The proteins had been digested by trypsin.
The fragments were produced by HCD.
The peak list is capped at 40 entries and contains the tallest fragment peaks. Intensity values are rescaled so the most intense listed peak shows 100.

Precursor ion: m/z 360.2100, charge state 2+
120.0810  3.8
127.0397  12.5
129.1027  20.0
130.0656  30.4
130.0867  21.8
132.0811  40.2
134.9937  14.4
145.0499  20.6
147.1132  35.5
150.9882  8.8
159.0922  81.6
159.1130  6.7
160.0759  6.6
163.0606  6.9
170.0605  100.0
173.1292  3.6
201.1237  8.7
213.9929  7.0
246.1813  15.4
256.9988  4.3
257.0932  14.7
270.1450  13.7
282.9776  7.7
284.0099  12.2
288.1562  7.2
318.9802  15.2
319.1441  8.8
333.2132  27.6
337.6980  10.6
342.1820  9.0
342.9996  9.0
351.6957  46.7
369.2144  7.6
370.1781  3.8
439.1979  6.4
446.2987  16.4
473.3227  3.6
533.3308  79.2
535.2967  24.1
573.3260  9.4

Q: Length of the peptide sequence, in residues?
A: It contains 6 residues.

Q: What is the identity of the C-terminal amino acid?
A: Lysine, written K.

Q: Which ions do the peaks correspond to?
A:
129.1027,y(1)-H2O
130.0867,y(1)-NH3
147.1132,y(1)
159.0922,Imm-W
173.1292,internal-SL-CO
201.1237,internal-SL
246.1813,y(2)
270.1450,internal-SLS-H2O
288.1562,internal-SLS
333.2132,y(3)
351.6957,precursor-NH3 2+
446.2987,y(4)
533.3308,y(5)

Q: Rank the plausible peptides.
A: WSLSVK, confident, 99%

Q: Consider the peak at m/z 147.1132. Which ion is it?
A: What appears at m/z 147.1132 is y(1), namely the last residue (K), charge 1+.

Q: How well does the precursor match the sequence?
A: Computed m/z 360.2080, giving +5.7 ppm error.

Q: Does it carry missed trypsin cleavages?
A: Count: 0.

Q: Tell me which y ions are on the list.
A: y1, y2, y3, y4 and y5.